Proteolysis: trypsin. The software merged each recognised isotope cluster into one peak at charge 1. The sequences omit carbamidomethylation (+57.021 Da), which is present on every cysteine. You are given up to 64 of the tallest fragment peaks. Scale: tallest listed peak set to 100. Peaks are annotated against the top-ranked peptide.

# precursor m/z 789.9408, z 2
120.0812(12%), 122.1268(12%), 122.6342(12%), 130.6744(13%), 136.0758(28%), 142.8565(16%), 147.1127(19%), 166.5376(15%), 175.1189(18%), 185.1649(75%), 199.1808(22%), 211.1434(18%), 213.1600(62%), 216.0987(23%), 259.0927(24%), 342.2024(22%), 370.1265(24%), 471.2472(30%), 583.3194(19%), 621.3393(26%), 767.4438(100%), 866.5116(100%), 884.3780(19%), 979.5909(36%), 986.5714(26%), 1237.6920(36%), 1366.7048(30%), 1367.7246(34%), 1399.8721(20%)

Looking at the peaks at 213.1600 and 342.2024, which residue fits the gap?
The distance between the peaks is 129.0424, which fits the residue mass of glutamate (E), 129.0426.

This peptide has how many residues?
Residues: 14.

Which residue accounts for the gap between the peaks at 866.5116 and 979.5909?
The residue mass of leucine or isoleucine (L/I) is 113.0841, which matches the gap of 113.0793.

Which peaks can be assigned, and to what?
147.1127 = y1, 583.3194 = y5, 767.4438 = y7, 866.5116 = y8, 979.5909 = y9, 1237.6920 = y11, 1366.7048 = y12, 213.1600 = b2, 342.2024 = b3, 471.2472 = b4, 185.1649 = a2, 259.0927 = int(EE)

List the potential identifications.
1. VLEEELVALEAHVK [very high]

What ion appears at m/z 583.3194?
The peak at m/z 583.3194 is the ion y5, which here means the last 5 residues (EAHVK), charge 1+.

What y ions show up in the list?
y1, y5, y7, y8, y9, y11 and y12.